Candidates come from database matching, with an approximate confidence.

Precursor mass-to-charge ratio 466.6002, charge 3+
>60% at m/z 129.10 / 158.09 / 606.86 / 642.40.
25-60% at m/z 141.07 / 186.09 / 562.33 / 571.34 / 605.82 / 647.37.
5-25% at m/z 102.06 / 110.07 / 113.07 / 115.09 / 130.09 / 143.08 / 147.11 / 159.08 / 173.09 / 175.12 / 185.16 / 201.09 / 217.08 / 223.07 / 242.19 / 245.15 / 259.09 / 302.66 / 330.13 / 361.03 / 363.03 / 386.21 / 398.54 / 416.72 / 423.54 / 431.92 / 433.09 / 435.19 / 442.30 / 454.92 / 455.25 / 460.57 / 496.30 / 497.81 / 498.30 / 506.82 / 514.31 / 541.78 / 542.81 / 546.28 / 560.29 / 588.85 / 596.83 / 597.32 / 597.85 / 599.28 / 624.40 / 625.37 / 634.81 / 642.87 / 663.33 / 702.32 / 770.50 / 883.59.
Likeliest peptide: NAAEELKPRNKK
Confidence: 0.99
Modifications: none
Formula: C59H104N20O19
Monoisotopic mass: 1396.7787 Da
Share of listed intensity explained: 58%
Source protein: mRNA export factor (Rae1, Q8C570)
Measured neutral mass: 1396.779 Da
What each peak is: 606.86 [y10++], 642.40 [y5], 158.09 [a2], 129.10 [y1-H2O], 571.34 [y9++], 186.09 [b2], 562.33 [y9-H2O++], 147.11 [y1], 506.82 [y8++], 130.09 [y1-NH3], 201.09 [AE internal], 330.13 [AEE internal], 770.50 [y6], 597.85 [y10-H2O++], 102.06 [immonium E], 442.30 [y7++], 173.09 [AE-CO internal], 497.81 [y8-H2O++], 883.59 [y7], 498.30 [y8-NH3++], 259.09 [EE internal], 496.30 [KPRN internal], 115.09 [AA-CO internal], 242.19 [LK internal], 143.08 [AA internal], 625.37 [y5-NH3]

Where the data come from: Sample source (organism): Mus musculus. Sample details: strain: NRAS-mutated mouse melanoma cells; material: cultured melanoma cells; medium: HAM F-12 with 10% fetal bovine serum; extract: anti-ARAF immunoprecipitation, on-bead tryptic digest. Cleaved with trypsin. Mass spectrometer Q Exactive HF-X, fragmentation HCD.